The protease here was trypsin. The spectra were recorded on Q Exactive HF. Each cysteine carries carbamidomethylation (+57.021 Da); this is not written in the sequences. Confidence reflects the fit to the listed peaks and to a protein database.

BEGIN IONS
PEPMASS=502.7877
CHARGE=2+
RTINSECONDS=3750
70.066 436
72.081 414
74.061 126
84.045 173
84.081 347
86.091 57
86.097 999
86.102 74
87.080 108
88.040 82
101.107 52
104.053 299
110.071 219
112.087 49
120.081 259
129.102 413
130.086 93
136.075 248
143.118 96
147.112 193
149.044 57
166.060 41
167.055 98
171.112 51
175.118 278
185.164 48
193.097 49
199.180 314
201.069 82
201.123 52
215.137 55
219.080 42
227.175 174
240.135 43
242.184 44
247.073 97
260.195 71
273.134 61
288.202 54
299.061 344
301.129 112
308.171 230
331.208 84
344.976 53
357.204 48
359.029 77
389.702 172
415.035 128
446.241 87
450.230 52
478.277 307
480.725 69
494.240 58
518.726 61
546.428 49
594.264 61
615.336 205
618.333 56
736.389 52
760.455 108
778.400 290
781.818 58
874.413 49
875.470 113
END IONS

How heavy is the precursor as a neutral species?
It is 1003.561 Da, since (m/z − 1.00728) × 2 gives that value.

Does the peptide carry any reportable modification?
No, there is none to report.

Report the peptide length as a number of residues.
8 residues long.

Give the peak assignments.
72.08 (immonium V); 86.10 (immonium L/I); 110.07 (immonium H); 112.09 (immonium R-17); 120.08 (immonium F); 136.08 (immonium Y); 175.12 (y1); 199.18 (a2); 227.18 (b2); 273.13 (YH-28 internal); 301.13 (YH internal); 308.17 (y5^2); 331.21 (y3); 389.70 (y6^2); 446.24 (y7^2); 478.28 (y4); 615.34 (y5); 778.40 (y6)

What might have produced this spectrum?
LLYHFGVR [0.99]

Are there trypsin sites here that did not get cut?
No missed sites.